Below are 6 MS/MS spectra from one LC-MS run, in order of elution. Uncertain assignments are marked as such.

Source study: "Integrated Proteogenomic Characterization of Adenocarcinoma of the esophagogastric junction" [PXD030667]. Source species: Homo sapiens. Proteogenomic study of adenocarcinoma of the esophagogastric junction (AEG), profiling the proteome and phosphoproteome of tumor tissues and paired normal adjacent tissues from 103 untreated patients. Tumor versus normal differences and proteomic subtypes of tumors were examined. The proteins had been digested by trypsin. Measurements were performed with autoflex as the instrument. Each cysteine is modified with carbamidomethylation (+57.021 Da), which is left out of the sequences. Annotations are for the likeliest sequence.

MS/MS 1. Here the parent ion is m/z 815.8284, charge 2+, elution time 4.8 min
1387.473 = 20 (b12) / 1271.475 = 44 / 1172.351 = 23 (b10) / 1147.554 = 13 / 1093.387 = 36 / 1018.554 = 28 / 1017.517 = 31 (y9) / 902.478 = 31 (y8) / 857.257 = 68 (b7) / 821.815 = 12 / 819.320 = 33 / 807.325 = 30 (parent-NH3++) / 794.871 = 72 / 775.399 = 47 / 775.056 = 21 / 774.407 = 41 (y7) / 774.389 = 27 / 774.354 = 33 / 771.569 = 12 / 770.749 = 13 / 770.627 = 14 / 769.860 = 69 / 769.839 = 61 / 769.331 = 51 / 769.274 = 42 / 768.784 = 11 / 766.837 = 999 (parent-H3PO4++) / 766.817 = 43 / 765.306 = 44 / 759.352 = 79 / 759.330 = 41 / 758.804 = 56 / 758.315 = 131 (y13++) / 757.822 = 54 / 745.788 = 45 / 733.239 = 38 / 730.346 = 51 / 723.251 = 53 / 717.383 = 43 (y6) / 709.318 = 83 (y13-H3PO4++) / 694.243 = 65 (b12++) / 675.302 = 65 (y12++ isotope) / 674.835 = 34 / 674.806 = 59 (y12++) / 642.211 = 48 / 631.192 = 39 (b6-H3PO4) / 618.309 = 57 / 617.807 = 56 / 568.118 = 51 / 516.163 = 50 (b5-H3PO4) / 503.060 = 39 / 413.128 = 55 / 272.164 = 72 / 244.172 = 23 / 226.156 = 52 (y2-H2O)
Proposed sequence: DS[Phospho]DSEDKGEESKPK (confidence 0.85); alternatively DSDS[Phospho]EDKGEESKPK (confidence 0.10)
The peaks do not settle the modification site.
Modified residues: phosphorylation on S2 | Molecular formula: C61H100N17O33P | Backbone bonds with an ion: 8 of 13 | Source protein: Chromobox protein homolog 1 (CBX1, P83916)

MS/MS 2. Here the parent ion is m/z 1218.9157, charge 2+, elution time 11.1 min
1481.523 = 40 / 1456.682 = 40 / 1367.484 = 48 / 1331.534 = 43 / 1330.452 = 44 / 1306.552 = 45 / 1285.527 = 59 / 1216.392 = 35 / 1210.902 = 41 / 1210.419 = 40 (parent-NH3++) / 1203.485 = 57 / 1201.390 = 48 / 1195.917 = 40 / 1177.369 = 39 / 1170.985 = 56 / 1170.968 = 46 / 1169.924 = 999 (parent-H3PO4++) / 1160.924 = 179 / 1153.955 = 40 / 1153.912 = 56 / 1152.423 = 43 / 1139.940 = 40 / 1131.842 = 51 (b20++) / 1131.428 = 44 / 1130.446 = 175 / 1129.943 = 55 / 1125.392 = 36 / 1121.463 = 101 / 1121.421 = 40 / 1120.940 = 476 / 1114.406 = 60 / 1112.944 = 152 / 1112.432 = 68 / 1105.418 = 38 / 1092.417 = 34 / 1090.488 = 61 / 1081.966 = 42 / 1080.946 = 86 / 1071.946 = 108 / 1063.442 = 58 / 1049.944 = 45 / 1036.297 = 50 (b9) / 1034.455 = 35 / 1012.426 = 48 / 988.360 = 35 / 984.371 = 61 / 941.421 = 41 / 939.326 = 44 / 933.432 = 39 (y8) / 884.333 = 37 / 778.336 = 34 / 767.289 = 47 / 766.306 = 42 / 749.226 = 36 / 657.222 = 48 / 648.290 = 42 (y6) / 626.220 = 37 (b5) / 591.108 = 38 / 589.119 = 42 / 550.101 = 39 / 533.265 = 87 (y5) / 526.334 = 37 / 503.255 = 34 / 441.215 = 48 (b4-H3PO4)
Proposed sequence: RQSS[Phospho]SS[Phospho]AGDS[Phospho]DGEREDSAAER (confidence 0.25); alternatively RQS[Phospho]SSS[Phospho]AGDS[Phospho]DGEREDSAAER (confidence 0.20); alternatively RQSSS[Phospho]S[Phospho]AGDS[Phospho]DGEREDSAAER (confidence 0.20); alternatively RQSS[Phospho]S[Phospho]SAGDS[Phospho]DGEREDSAAER (confidence 0.10)
The peaks do not settle the modification site.

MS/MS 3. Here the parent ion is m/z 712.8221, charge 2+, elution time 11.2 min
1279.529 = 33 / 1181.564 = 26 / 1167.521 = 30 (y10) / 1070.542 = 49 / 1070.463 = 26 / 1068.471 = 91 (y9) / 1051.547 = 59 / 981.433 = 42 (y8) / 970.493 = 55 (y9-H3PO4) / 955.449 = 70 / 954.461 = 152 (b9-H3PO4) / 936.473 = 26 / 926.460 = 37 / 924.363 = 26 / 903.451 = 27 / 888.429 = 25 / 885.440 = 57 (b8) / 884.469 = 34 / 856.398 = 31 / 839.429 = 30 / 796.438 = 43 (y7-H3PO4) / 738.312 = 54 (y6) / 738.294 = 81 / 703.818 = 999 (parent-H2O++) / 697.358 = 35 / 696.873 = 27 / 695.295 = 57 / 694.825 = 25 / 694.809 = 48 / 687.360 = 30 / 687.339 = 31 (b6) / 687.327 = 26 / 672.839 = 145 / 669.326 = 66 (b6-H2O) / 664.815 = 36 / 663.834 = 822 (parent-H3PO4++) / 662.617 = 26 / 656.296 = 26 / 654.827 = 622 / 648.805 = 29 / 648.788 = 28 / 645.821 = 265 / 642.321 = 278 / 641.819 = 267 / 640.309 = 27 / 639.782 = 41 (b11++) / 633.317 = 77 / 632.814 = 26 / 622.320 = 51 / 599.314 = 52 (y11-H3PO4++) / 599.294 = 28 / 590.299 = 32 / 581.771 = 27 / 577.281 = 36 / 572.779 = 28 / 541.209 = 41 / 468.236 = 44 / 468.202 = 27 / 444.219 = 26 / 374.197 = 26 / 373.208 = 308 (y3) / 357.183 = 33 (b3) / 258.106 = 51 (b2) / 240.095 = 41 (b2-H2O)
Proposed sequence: EQVSSRPTS[Phospho]PEK (confidence 0.99)
Modified residues: phosphorylation on S9 | Molecular formula: C55H94N17O25P | Backbone bonds with an ion: 7 of 11 | Source protein: Protein transport protein Sec16A (SEC16A, O15027)

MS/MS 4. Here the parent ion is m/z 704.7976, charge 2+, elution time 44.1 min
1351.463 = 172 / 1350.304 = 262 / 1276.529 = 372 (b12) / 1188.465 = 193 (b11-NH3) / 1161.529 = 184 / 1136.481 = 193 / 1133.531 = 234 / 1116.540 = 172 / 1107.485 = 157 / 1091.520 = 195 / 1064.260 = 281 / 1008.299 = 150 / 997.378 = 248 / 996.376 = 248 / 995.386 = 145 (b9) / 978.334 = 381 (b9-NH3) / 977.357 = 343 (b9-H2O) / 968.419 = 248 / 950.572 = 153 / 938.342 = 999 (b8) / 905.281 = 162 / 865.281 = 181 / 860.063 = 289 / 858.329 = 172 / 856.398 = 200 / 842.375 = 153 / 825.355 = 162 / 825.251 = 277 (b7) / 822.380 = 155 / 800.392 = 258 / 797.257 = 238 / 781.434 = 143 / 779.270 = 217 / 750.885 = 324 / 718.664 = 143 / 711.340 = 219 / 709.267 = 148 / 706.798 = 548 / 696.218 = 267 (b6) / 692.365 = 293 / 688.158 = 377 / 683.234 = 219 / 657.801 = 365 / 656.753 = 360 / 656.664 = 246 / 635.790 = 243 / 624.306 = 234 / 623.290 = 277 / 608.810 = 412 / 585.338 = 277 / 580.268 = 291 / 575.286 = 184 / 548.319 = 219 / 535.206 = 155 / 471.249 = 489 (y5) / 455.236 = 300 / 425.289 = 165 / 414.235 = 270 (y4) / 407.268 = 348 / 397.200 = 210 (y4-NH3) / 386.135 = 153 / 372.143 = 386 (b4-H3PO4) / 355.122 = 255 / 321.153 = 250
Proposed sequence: SNTS[Phospho]PEELGPLAN (confidence 0.40)

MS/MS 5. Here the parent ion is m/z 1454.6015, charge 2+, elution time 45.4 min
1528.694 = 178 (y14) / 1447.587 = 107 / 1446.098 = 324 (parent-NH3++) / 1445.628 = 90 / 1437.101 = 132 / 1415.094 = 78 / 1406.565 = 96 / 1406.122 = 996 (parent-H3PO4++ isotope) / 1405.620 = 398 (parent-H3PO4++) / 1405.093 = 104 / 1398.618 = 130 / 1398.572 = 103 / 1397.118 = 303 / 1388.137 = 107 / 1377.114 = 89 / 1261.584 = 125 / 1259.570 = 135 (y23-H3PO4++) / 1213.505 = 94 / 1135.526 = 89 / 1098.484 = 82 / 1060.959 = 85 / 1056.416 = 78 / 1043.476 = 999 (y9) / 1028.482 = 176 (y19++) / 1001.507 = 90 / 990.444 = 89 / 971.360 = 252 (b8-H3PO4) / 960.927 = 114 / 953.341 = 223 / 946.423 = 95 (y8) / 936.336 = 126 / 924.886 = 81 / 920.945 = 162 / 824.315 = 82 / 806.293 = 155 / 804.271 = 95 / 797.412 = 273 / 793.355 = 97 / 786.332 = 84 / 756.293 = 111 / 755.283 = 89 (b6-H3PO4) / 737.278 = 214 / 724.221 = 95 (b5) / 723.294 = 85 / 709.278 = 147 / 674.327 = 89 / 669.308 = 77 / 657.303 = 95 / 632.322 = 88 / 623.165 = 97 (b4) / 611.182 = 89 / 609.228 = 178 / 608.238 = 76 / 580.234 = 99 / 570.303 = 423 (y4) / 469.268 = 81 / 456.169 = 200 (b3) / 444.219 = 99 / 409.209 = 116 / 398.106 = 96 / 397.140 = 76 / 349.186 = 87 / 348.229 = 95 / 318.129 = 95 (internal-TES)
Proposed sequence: EYYS[Phospho]TESEPLTN[Deamidated]GGQKPSSSDTFFR (confidence 0.80); alternatively EYYS[Phospho]TESEPLTNGGQ[Deamidated]KPSSSDTFFR (confidence 0.10)
Source protein: Bridge-like lipid transfer protein family member 3B (BLTP3B, A0JNW5)

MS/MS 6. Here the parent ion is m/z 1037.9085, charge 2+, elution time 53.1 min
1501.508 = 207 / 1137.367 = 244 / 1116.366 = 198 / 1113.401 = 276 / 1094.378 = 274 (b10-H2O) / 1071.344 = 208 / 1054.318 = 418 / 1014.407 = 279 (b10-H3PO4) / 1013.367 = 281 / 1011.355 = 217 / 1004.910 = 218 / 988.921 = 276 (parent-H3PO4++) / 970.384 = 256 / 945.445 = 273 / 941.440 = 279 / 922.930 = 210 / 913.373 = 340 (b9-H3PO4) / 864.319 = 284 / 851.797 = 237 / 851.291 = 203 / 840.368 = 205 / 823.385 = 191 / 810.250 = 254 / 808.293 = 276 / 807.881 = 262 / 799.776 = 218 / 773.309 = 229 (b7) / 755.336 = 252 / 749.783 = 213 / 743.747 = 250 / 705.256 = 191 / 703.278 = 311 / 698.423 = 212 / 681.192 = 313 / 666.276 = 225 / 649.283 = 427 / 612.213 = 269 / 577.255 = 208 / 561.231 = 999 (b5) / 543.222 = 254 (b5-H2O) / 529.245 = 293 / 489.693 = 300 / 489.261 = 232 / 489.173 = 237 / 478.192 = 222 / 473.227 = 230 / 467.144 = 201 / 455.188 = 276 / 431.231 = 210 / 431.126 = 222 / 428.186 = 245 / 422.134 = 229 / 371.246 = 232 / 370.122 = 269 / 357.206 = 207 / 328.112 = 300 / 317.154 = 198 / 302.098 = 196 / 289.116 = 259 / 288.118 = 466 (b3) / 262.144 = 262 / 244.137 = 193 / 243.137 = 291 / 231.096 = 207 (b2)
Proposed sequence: TEGLCPDS[Phospho]ATEEEDTVEL (confidence 0.75); alternatively TEGLCPDSATEEEDT[Phospho]VEL (confidence 0.05)
The peaks do not settle the modification site.